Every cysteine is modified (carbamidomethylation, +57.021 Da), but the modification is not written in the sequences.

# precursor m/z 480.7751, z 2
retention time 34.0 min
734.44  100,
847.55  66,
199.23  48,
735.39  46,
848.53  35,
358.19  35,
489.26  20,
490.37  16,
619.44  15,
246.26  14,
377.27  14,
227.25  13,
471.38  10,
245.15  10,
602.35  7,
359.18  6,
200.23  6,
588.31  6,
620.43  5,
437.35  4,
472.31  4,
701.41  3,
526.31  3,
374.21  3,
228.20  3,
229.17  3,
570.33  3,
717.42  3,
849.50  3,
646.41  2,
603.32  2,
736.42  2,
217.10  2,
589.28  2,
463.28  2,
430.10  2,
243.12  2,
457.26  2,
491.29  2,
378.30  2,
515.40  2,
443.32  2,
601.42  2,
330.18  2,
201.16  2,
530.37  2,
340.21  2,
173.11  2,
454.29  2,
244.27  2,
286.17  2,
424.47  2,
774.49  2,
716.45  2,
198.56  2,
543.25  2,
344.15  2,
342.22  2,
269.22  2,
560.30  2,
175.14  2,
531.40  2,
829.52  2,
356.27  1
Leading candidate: ILDELMVK (99%)
Modifications: none; Calculated monoisotopic mass: 959.5362 Da; Mass error: -0.5 ppm; Matched intensity: 71%; Backbone bonds with an ion: 6 of 7; Precursor neutral mass: 959.536 Da; Residues the ladder does not order: V7-K8
Interpreted peaks:
246.26  y2
377.27  y3
490.37  y4
619.44  y5
734.44  y6
847.55  y7
227.25  b2
471.38  b4
601.42  y5-H2O
602.35  y5-NH3
717.42  y6-NH3
199.23  a2
443.32  a4
378.30  y3 M+1
491.29  y4 M+1
603.32  y5-NH3 M+1
620.43  y5 M+1
735.39  y6 M+1
848.53  y7 M+1

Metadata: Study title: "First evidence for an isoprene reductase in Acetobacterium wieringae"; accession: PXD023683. Conditions of this sample: organism: enrichment culture (Acetobacterium wieringae and Comamonas sp.); material: cells; medium: H2/bicarbonate minimal medium; treatment: isoprene; time: 10 days. Digestion enzyme: trypsin. MS/MS on Orbitrap Fusion Lumos, fragmentation by HCD. MS2 resolution: low (0.5 m/z tolerance).